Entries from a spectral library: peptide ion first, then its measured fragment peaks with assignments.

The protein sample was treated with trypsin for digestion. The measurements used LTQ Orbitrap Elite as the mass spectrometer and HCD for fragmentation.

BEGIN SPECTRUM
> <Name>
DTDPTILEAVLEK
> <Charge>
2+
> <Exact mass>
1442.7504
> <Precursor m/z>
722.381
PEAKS
120.080/481
129.101/345 <y1-H2O+>
136.075/297
143.117/125
147.112/202 <y1+>
159.091/136
171.112/303
173.128/149
175.117/252
178.052/244
183.112/223
183.148/116
189.086/222 <a2+>
198.317/116
199.070/467 <b2-H2O+>
199.106/248
201.121/355
210.024/332
215.138/145
217.080/188 <b2+>
228.136/114
247.109/185
254.149/136
270.110/115
290.004/110
294.180/183
314.097/274 <b3-H2O+>
343.164/121
358.142/194
389.239/230 <y3+>
449.246/145
548.323/142 <y10-NH3++>
556.831/707 <y10++>
559.346/242 <y5+>
579.312/201
580.308/151
602.319/168
619.271/153
625.363/161
632.298/161
634.288/155
664.308/158
672.402/215
678.367/172
688.384/362 <y6+>
695.380/176
696.358/229
697.374/212
720.159/157
744.444/137
779.373/219
801.465/999 <y7+>
878.442/232
879.423/221
914.548/399 <y8+>
940.020/139
940.494/153
976.513/172
1015.602/418 <y9+>
1044.543/204
1068.536/157
1109.582/321
1112.653/780 <y10+>
1227.689/219 <y11+>
END SPECTRUM
Probability: 99%

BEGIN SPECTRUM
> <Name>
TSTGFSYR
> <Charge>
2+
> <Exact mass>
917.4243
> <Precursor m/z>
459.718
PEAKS
120.080/42 <imm F>
129.102/121
130.086/29
136.075/41 <imm Y>
143.080/49
143.117/23
147.111/50
149.045/76
158.091/27 <y1-NH3+>
159.076/34
161.092/93 <a2+>
167.055/31
170.092/22
171.113/34
173.127/31
175.119/142 <y1+>
178.052/34
181.059/39
185.054/26
189.086/66 <b2+>
201.123/32
203.065/45
215.112/42
221.084/74
225.043/106
229.115/27
231.059/53
232.140/999
239.093/76
242.148/24
244.164/44
246.181/32
251.066/36
262.084/30
281.051/37
288.201/31
295.101/47
299.062/95
330.142/42
356.673/26 <y6-H2O++>
371.708/31
381.226/28
391.184/58
401.286/53
402.695/51
411.704/74
416.262/29
420.210/38
425.212/91 <y3+>
431.206/24
443.226/54
530.326/132
547.299/22
554.267/28 <y4-H2O+>
572.280/64 <y4+>
629.303/245 <y5+>
641.361/31
647.338/70
648.335/91
659.376/124
730.350/254 <y6+>
804.425/110
806.398/21
817.382/63 <y7+>
END SPECTRUM
Probability: 99%

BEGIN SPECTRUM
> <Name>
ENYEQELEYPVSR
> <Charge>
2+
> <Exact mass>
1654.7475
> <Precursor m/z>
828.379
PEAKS
136.076/334 <imm Y>
175.119/82 <y1+>
199.071/39
216.098/32 <a2+>
226.082/218 <b2-H2O+>
240.097/69 <internal-EQ-H2O>
243.134/28 <internal-EL>
244.092/345 <b2+>
250.118/32 <internal-NY-CO>
258.108/124 <internal-EQ>
262.150/132 <y2+>
265.118/44 <internal-YE-CO>
278.112/35 <internal-NY>
293.112/157 <internal-YE>
344.123/129
361.150/149
361.218/30 <y3+>
362.145/28
369.139/51 <internal-EQE-H2O>
371.192/39 <internal-QEL>
387.149/34 <internal-EQE>
389.145/227 <b3-H2O+>
390.132/64 <b3-NH3+>
407.155/157 <b3+>
421.171/80 <internal-YEQ>
441.244/72 <y4-NH3+>
458.271/999 <y4+>
473.164/58
482.223/36
483.211/32
491.176/41
500.241/30
501.159/56
518.186/129 <b4-H2O+>
519.177/61
535.216/31 <internal-NYEQ>
536.196/80 <b4+>
550.213/42 <internal-YEQE>
551.779/59 <y9-H2O++>
621.334/731 <y5+>
629.210/30
646.250/62 <b5-H2O+>
647.233/49 <b5-NH3+>
664.256/51 <b5+>
732.371/53 <y6-H2O+>
750.377/603 <y6+>
758.268/41
775.287/140 <b6-H2O+>
793.295/70 <b6+>
863.460/679 <y7+>
889.358/38 <b7-NH3+>
906.378/31 <b7+>
974.493/86 <y8-H2O+>
992.502/670 <y8+>
1035.412/32
1085.534/28
1102.551/66 <y9-H2O+>
1103.538/206 <y9-NH3+>
1120.561/654 <y9+>
1214.569/38
1231.590/84 <y10-H2O+>
1249.604/467 <y10+>
1412.667/192 <y11+>
1537.693/47
END SPECTRUM
Probability: 99%